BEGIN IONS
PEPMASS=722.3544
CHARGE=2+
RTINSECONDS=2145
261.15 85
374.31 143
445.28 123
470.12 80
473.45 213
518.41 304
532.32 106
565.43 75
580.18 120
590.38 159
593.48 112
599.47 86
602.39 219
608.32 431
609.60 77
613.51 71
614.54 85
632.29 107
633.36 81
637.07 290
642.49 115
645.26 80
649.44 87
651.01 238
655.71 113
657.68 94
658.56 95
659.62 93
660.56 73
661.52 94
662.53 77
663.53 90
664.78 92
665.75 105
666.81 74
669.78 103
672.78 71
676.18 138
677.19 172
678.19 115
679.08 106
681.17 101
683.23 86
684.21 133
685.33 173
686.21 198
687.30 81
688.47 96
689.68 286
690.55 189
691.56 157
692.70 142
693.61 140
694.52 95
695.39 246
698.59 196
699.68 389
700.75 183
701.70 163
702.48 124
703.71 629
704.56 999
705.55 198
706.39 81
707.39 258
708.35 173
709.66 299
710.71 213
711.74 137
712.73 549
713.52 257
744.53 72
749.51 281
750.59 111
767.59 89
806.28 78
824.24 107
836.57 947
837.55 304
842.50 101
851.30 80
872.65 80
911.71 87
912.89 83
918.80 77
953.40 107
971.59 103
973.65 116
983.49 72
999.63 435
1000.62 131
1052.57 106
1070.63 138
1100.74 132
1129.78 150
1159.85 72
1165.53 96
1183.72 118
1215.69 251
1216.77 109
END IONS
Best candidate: LDDTYSFQ(+0.98)VINK
Match confidence: 99%
Other contenders: none found
Formula: C65H98N14O23
Calculated mass: 1442.6929 Da
Precursor error: +0.9 ppm
Intensity explained: 28%
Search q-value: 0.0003
Protein: HEAT repeat-containing protein 1 (HEATR1, Q9H583)
Order taken from the database: L1-D2, N11-K12
Interpreted peaks: 261.15: y2 +NK; 374.31: y3 +I; 473.45: y4 +V; 602.39: y5 +Q(+0.98); 749.51: y6 +F; 836.57: y7 +S; 999.63: y8 +Y; 1100.74: y9 +T; 1215.69: y10 +D; 445.28: b4; 608.32: b5 +Y; 695.39: b6 +S; 842.50: b7 +F; 1070.63: b9 +Q(+0.98)V; 1183.72: b10 +I; 590.38: b5-H2O; 1052.57: b9-H2O; 750.59: y6+i; 837.55: y7+i; 1000.62: y8+i; 1216.77: y10+i

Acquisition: The sample comes from Homo sapiens. Conditions of this sample: strain: HEK293T; material: cells; treatment: bait: MALAT1-targeting guide RNA; method: CARPID proximity labelling, LC-MS/MS. Enzyme: trypsin. The fragment scans are low resolution (about ±0.5 m/z).